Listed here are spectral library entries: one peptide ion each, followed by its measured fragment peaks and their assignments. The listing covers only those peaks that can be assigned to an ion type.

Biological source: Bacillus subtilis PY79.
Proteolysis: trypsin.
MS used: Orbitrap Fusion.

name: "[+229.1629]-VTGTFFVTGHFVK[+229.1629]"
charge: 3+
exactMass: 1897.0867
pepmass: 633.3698
peaks:
  110.072: 568  # imm H
  120.081: 547  # imm F
  167.093: 90  # internal-GH-CO
  195.088: 78  # internal-GH
  230.171: 838  # cleaved tag
  257.141: 79  # internal-HF-CO
  285.135: 71  # internal-HF
  296.136: 70  # internal-TGH
  301.245: 82  # a1
  329.240: 100  # b1
  342.157: 39  # internal-GHF
  376.277: 788  # y1
  380.242: 99  # y4++
  430.289: 71  # b2
  475.346: 606  # y2
  487.310: 68  # b3
  560.358: 73  # a4
  570.346: 96  # b4-H2O
  588.358: 431  # b4
  622.415: 801  # y3
  707.431: 166  # a5
  717.415: 71  # b5-H2O
  735.426: 1000  # b5
  759.473: 98  # y4
  816.494: 151  # y5
  854.499: 156  # a6
  882.495: 746  # b6
  917.546: 242  # y6
  981.564: 251  # b7
  1016.612: 46  # y7
  1082.607: 147  # b8
  1139.631: 232  # b9
Match confidence: 99%